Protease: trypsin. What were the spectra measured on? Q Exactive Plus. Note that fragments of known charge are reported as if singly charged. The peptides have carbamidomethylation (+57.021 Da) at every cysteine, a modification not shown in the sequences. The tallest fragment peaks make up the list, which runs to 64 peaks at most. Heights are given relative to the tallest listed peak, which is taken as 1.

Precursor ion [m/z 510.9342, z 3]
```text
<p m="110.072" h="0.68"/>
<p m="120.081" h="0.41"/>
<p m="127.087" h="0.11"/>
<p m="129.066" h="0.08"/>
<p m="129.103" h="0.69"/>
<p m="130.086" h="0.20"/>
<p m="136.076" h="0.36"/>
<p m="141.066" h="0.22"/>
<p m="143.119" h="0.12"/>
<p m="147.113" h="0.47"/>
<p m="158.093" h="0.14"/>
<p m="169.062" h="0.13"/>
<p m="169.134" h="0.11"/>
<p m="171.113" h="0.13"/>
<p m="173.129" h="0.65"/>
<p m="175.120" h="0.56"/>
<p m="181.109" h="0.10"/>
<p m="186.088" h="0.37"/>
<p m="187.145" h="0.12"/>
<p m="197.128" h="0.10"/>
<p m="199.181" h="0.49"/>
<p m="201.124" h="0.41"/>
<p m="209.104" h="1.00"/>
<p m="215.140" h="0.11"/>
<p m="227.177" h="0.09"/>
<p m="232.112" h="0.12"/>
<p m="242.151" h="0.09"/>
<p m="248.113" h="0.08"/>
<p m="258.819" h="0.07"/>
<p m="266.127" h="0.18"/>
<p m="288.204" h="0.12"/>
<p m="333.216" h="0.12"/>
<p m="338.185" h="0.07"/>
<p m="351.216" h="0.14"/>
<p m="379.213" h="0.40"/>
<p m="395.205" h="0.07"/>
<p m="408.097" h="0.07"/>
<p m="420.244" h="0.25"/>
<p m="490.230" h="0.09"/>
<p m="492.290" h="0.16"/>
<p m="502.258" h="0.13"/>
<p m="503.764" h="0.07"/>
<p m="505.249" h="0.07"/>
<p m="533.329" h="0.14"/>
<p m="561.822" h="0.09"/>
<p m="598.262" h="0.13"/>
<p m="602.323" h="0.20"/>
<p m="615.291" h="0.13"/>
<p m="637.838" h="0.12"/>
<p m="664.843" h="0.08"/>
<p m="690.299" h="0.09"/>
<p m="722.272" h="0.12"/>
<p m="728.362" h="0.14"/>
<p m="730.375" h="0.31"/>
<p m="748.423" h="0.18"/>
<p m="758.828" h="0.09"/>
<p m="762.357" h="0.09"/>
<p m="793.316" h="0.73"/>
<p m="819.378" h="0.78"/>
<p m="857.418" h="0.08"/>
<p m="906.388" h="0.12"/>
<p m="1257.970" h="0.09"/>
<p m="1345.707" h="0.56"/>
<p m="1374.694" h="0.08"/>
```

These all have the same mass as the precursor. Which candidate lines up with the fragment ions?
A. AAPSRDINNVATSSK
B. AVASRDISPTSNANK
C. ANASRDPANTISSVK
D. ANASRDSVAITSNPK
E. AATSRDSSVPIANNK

Choice C, ANASRDPANTISSVK. The matched b and y ions number 2 for A, 4 for B, 10 for C, 6 for D and 2 for E.

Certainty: near certain
Peaks accounted for: 147.11 y1; 333.22 y3; 420.24 y4; 533.33 y5; 748.42 y7; 637.84 y12(2+); 1345.71 y13; 730.38 y14(2+); 186.09 b2; 615.29 b6; 129.10 y1-18; 130.09 y1-17; 664.84 y13-17(2+); 169.06 b2-17; 598.26 b6-17; 158.09 a2; 505.25 precursor-17(3+)